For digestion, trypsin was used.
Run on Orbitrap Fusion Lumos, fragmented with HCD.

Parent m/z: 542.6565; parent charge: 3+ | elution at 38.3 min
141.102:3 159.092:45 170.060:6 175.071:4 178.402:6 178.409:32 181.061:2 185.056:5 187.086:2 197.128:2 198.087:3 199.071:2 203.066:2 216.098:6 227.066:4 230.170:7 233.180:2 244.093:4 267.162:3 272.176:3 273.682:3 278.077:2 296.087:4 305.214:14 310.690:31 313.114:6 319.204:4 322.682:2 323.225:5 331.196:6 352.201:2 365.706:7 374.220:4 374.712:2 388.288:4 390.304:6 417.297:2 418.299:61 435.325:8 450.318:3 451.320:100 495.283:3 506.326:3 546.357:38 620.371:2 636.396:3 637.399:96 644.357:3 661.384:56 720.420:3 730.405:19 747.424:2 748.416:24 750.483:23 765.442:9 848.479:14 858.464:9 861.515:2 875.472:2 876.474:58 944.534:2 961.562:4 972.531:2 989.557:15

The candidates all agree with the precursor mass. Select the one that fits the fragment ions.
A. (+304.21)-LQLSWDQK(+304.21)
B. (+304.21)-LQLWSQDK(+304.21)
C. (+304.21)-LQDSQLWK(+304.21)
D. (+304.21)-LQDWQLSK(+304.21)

Option C. Series b and y, matched ions: 3 for A, 3 for B, 10 for C and 4 for D.

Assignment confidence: 0.99
Explained peaks:
451.320 y1
637.399 y2
319.204 y2²⁺
750.483 y3
418.299 b1
546.357 b2
661.384 b3
748.416 b4
876.474 b5
989.557 b6
620.371 y2-NH3
310.690 y2-NH3²⁺
861.515 y4-NH3
644.357 b3-NH3
730.405 b4-H2O
858.464 b5-H2O
972.531 b6-NH3
390.304 a1
720.420 a4
848.479 a5
961.562 a6
175.071 internal DS-CO
185.056 internal DS-H2O
198.087 internal SQ-H2O
203.066 internal DS
216.098 internal SQ
244.093 internal QD
159.092 imm W
305.214 whole tag